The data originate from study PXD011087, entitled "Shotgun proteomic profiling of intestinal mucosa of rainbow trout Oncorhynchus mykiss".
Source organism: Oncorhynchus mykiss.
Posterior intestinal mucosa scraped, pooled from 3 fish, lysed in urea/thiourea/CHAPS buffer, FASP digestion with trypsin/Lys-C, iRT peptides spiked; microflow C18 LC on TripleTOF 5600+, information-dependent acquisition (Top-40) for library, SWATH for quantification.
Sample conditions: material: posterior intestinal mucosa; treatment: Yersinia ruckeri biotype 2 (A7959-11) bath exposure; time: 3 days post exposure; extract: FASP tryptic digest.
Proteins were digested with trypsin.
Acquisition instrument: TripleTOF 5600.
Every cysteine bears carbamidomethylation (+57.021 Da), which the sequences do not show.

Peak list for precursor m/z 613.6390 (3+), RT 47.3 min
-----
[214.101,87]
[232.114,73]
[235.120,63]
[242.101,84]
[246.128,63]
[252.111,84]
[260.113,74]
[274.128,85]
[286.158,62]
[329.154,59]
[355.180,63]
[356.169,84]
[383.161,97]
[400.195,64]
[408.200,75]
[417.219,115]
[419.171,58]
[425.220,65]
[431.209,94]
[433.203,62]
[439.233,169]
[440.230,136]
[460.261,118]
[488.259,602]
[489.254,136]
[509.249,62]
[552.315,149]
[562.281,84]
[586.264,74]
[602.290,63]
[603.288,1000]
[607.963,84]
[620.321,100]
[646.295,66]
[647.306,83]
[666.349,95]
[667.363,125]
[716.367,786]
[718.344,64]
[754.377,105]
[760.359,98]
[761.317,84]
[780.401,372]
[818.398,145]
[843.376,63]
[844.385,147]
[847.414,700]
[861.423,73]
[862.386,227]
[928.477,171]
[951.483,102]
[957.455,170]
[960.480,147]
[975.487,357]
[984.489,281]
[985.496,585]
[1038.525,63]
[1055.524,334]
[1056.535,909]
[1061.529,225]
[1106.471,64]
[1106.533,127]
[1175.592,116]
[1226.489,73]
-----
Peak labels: 417.219: y3 | 488.259: y4 | 603.288: y5 | 716.367: y6 | 847.414: y7 | 960.480: y8 | 1061.529: y9 | 1175.592: y10 | 562.281: b10++ | 400.195: y3-NH3 | 586.264: y5-NH3 | 355.180: b3-H2O | 356.169: b3-NH3 | 509.249: b5-H2O | 647.306: b6-NH3 | 760.359: b7-H2O | 862.386: b8-NH3 | 431.209: b8-H2O++ | 975.487: b9-NH3 | 1106.533: b10-NH3 | 232.114: a2 | 607.963: parent-NH3+++ | 235.120: internal PH | 252.111: internal HN
What it could be: {"QMIGPHNTLMIDANQR": "confident"}
Modifications: none | Precursor error: +1.3 ppm | Bonds covered: 8 of 15 | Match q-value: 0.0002 | Measured neutral mass: 1837.895 Da